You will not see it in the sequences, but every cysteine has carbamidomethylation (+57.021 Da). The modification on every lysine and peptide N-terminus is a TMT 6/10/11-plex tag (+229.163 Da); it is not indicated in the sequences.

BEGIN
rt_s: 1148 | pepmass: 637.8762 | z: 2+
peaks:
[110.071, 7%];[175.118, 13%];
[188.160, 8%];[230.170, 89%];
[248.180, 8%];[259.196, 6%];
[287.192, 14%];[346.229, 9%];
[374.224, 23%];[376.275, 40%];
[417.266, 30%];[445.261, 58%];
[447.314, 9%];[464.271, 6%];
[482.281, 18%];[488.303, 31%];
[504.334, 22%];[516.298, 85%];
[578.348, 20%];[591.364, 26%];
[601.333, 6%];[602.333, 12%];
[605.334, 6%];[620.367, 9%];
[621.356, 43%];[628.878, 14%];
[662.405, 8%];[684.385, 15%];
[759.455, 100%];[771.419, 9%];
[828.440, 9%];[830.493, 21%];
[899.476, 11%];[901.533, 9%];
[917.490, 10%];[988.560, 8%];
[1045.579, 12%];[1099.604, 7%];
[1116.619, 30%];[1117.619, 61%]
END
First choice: GSAAPASGAK [confident, 99%]
Molecular formula: C49[13C]8H97N13[15N]2O17; Calculated monoisotopic mass: 1273.7396 Da; Precursor mass error: -1.4 ppm; Organism: Mus musculus; Precursor neutral mass: 1273.738 Da
Peak assignments: 230.170 -> cleaved tag, 259.196 -> a1+, 287.192 -> b1+, 346.229 -> a2+, 374.224 -> b2+, 376.275 -> y1+, 417.266 -> a3+, 445.261 -> b3+, 447.314 -> y2+, 488.303 -> a4+, 504.334 -> y3+, 516.298 -> b4+, 591.364 -> y4+, 662.405 -> y5+, 684.385 -> b6+, 759.455 -> y6+, 771.419 -> b7+, 828.440 -> b8+, 830.493 -> y7+, 899.476 -> b9+, 901.533 -> y8+, 988.560 -> y9+

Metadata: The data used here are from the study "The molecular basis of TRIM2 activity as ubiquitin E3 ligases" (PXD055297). Species in the dataset: Homo sapiens and Mus musculus. The sample: method: TMT isobaric labelling, high pH reversed-phase fractionation, nanoLC-MS/MS DDA; fraction: fraction 10. The proteins were cleaved with trypsin. The fragments were produced by HCD.